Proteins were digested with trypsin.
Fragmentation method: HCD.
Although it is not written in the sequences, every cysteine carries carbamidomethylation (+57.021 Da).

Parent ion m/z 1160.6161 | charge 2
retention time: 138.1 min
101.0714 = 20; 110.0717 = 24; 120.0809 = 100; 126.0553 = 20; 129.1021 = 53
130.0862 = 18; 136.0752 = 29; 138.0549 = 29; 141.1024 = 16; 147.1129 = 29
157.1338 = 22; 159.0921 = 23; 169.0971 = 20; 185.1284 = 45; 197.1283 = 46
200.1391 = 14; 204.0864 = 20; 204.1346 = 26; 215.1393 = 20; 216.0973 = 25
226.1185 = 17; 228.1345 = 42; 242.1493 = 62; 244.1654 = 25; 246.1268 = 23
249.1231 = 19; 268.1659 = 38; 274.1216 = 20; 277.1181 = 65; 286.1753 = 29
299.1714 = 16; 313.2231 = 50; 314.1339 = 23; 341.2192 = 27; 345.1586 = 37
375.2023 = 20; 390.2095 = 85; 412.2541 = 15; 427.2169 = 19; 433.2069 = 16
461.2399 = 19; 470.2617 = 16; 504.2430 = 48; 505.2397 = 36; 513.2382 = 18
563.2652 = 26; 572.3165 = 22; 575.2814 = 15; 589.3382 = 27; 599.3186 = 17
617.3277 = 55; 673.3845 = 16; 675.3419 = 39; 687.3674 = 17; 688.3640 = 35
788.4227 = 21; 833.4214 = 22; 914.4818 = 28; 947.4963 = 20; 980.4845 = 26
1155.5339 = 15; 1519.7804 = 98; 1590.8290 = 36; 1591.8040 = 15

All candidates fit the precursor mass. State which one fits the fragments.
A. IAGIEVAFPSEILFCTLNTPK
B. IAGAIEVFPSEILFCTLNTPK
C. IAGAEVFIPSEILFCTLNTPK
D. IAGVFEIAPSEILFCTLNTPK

Selected: D, IAGVFEIAPSEILFCTLNTPK.

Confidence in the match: firm, 99%
Matched peaks: 147.1129: y1, 244.1654: y2, 673.3845: y6, 833.4214: y7, 980.4845: y8, 1519.7804: y13, 1590.8290: y14, 185.1284: b2, 242.1493: b3, 341.2192: b4, 617.3277: b6, 129.1021: y1-H2O, 130.0862: y1-NH3, 599.3186: b6-H2O, 157.1338: a2, 313.2231: a4, 589.3382: a6, 228.1345: internal AGV, 314.1339: internal PSE, 375.2023: internal AGVF, 427.2169: internal PSEI, 433.2069: internal GVFE, 461.2399: internal FEIA, 687.3674: internal PSEILF, 120.0809: imm(F)